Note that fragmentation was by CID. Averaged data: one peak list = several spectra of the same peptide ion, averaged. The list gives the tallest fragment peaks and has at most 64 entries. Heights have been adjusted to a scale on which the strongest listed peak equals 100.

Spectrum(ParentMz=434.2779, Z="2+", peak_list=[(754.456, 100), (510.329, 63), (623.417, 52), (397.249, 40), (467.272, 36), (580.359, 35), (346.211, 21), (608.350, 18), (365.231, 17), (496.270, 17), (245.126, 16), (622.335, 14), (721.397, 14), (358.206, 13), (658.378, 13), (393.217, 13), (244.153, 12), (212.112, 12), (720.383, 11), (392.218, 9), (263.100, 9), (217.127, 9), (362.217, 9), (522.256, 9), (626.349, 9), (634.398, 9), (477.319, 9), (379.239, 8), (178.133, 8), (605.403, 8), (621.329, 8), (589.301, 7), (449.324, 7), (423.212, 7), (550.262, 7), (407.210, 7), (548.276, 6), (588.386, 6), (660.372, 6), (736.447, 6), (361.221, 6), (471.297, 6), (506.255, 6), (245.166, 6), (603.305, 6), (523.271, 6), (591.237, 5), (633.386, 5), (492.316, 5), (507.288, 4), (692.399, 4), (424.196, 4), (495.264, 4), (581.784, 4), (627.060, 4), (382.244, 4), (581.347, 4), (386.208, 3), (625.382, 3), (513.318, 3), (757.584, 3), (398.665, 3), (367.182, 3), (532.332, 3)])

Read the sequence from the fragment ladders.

Precursor record: m/z 434.2779 | charge 2+ | neutral mass 866.541 Da.

y series from the C-terminal end, starting value H2O + H+ (19.018):
y(n) 397.249: +378.231 = a stretch of undetermined residues
y(n) 510.329: +113.080 = L/I
y(n) 623.417: +113.088 = L/I
y(n) 754.456: +131.039 = M
MH+ exceeds the last y ion by 113.09, corresponding to L/I

In the b series, reading runs from the N-terminus and begins at a proton (1.007):
b2 245.126: +244.119 = a mass that would fit F + P, or L/I + M
b3 358.206: +113.080 = L/I
b4 471.297: +113.091 = L/I
b5 608.350: +137.053 = H
Remaining mass between the last b ion and MH+ - H2O: 241.19 = a mass that would fit K + L/I

The steps fix LMLLH[241.19], where a mass stands for residues that they leave open. I and L are not distinguished.

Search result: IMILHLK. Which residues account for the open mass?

- LK: calculated 241.179, observed 241.19
Whole peptide: calculated 866.541 Da, measured 866.541.

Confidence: 0.99
Peaks accounted for:
ion	m/z
b2+	245.13
b3+	358.21
b6++	361.22
y3-H2O+	379.24
y3+	397.25
b4+	471.30
y4-H2O+	492.32
MILH internal	495.26
y4+	510.33
a5+	580.36
b5+	608.35
y5+	623.42
y6+	754.46